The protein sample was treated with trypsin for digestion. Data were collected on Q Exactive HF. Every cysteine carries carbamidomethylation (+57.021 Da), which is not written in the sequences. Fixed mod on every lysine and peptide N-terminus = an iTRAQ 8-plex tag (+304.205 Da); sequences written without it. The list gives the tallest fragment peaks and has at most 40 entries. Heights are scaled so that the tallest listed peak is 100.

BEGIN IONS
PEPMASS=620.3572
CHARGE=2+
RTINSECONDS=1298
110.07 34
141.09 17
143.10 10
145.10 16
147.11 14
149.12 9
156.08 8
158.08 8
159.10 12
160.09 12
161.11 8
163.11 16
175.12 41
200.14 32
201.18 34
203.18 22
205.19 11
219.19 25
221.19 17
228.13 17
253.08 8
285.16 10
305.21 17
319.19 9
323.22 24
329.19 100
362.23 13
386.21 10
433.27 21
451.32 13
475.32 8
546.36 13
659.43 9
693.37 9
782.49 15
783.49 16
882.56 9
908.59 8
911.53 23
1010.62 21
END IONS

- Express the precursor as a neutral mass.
  In daltons, 1238.700, from (m/z − 1.00728) × 2.

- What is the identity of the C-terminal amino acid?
  Arginine, symbol R.

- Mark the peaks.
  * 110.07 = imm(H)
* 175.12 = y1
* 329.19 = y3
* 433.27 = b1
* 546.36 = b2
* 659.43 = b3
* 911.53 = b5

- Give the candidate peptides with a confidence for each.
  QIIHDPGR, probable, 90%

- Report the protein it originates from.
  Large ribosomal subunit protein uL2 (C7M84_003850, Q2I3E8), residues 47 to 54.

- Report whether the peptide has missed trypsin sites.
  It has none.

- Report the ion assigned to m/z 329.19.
  m/z 329.19 is due to y3, that is, the last 3 residues (PGR), charge 1+.